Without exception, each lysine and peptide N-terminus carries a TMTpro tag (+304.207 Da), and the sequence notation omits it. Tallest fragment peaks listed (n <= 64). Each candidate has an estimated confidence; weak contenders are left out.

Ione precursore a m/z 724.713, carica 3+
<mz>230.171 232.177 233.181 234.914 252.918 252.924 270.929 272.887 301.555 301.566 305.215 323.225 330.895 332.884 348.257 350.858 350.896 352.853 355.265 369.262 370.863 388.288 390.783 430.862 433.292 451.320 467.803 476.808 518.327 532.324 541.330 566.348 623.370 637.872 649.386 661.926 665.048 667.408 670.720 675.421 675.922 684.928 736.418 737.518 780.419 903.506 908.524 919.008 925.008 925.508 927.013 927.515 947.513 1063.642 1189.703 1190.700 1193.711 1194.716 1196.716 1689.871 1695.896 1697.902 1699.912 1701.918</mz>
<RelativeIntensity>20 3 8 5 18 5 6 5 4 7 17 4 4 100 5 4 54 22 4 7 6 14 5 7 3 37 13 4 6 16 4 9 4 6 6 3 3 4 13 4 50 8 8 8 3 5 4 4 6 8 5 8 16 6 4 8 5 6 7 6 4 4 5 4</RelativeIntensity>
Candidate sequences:
  KQS[Phospho]EPNSM[Oxidation]DK | 95%
PTMs: phosphorylation on S3 and oxidation on M8; Formula: C70[13C]21H154N17[15N]6O32PS; Cleavages seen: 4 of 9; Precursor neutral mass: 2171.117 Da; Order not shown by the fragments: S3-M8
Assignments:
305.215 cleaved tag
369.262 b1^2
433.292 b2^2
451.320 y1
467.803 b3-H3PO4^2
532.324 b4-H3PO4^2
566.348 y2
637.872 b6-H3PO4^2
649.386 y3-CH4SO
736.418 y4-CH4SO
737.518 b1
947.513 y6-CH4SO
1063.642 b4-H3PO4

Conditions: Derived from Mus musculus. Recorded for this sample: material: brain. Proteins were digested with trypsin. Fragmentation by HCD; spectra measured on Q Exactive HF.